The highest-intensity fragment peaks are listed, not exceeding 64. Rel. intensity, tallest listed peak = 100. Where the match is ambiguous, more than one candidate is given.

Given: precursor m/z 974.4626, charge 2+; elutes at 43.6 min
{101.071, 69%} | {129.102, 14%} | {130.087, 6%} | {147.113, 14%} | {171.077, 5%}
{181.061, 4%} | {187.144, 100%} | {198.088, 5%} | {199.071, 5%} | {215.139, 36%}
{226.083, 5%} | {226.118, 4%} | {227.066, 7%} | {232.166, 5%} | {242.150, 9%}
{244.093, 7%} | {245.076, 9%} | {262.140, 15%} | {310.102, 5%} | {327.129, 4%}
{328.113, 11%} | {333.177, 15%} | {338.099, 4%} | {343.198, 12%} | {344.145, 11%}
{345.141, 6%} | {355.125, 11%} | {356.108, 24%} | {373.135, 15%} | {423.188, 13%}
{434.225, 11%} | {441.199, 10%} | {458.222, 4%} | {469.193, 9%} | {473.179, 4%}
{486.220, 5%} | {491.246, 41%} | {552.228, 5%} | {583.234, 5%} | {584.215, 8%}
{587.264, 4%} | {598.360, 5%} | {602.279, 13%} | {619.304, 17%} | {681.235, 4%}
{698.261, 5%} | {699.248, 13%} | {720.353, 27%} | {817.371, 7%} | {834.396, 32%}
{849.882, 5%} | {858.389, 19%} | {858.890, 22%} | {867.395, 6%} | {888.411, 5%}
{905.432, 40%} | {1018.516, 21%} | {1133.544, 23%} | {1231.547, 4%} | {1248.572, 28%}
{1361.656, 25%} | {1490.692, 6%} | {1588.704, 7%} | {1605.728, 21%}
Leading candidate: TLQN[Deamidated]ELDDLANTQGTADK
ID confidence: 99%
Other candidates: none
Modifications: deamidation on N4 | Mass error: +1.9 ppm | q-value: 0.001 | Protein: Myosin heavy chain, non-muscle (zip, Q99323) | Observed mass: 1946.911 Da | Order not shown by the fragments: T1-L2
Fragment assignments:
- 101.071: imm Q
- 129.102: y1-H2O
- 130.087: y1-NH3
- 147.113: y1
- 187.144: a2
- 215.139: b2
- 227.066: internal N[Deamidated]E-H2O
- 242.150: internal LQ
- 244.093: internal QN[Deamidated]
- 245.076: internal N[Deamidated]E
- 262.140: y2
- 333.177: y3
- 343.198: b3
- 344.145: internal LDD
- 345.141: internal GTAD
- 355.125: internal QN[Deamidated]E-H2O
- 373.135: internal QN[Deamidated]E
- 434.225: y4
- 441.199: b4-NH3
- 458.222: b4
- 486.220: internal LQN[Deamidated]E
- 491.246: y5
- 587.264: b5
- 602.279: y6-NH3
- 619.304: y6
- 720.353: y7
- 817.371: y8-NH3
- 834.396: y8
- 858.389: y16-H2O^2
- 858.890: y16-H2O^2+i
- 867.395: y16^2
- 888.411: y9-NH3
- 905.432: y9
- 1018.516: y10
- 1133.544: y11
- 1231.547: y12-NH3
- 1248.572: y12
- 1361.656: y13
- 1490.692: y14
- 1588.704: y15-NH3
- 1605.728: y15

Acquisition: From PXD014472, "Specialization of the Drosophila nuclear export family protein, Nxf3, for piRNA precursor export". Origin (species): Drosophila melanogaster. The study asks how piRNA precursors from dual-strand clusters in Drosophila ovaries are exported from the nucleus, and identifies Bootlegger and Nxf3 as required factors. Nxf3 was immunoprecipitated from wild-type ovaries and its co-purifying proteins were identified by mass spectrometry. Experimental condition: strain: w1118; material: ovary; genotype: wild type (control); time: 3-5 days old; treatment: Nxf3 immunoprecipitation; extract: anti-Nxf3 immunoprecipitate, on-bead trypsin digest. The proteins had been digested by trypsin. MS instrument: Q Exactive HF | fragmentation: HCD.